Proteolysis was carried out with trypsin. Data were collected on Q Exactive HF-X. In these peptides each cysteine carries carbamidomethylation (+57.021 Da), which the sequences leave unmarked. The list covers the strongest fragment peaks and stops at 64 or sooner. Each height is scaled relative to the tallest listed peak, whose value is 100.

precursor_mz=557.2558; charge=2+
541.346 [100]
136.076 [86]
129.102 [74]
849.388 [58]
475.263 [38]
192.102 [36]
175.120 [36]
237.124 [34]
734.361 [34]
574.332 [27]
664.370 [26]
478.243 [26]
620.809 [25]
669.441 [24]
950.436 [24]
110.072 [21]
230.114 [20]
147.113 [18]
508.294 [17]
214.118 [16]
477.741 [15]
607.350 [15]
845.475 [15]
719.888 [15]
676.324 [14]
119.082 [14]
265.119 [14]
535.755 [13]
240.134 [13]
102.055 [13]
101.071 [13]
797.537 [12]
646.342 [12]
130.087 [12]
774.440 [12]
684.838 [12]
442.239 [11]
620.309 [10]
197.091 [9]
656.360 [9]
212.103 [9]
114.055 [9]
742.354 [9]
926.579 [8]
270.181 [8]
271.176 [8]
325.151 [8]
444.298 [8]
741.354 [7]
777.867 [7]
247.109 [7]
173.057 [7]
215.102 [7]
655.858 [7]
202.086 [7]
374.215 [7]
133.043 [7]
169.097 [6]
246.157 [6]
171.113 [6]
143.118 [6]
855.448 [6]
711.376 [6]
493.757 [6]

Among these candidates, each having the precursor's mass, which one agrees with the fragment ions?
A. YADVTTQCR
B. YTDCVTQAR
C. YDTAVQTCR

Option B. Matching b and y ions: 2 for A, 9 for B and 3 for C.

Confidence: very strong
Ions assigned:
* 101.07 = imm(Q)
* 133.04 = imm(C(cam))
* 136.08 = imm(Y)
* 175.12 = y1+
* 237.12 = a2+
* 246.16 = y2+
* 247.11 = b2-H2O+
* 265.12 = b2+
* 374.22 = y3+
* 475.26 = y4+
* 574.33 = y5+
* 734.36 = y6+
* 849.39 = y7+
* 950.44 = y8+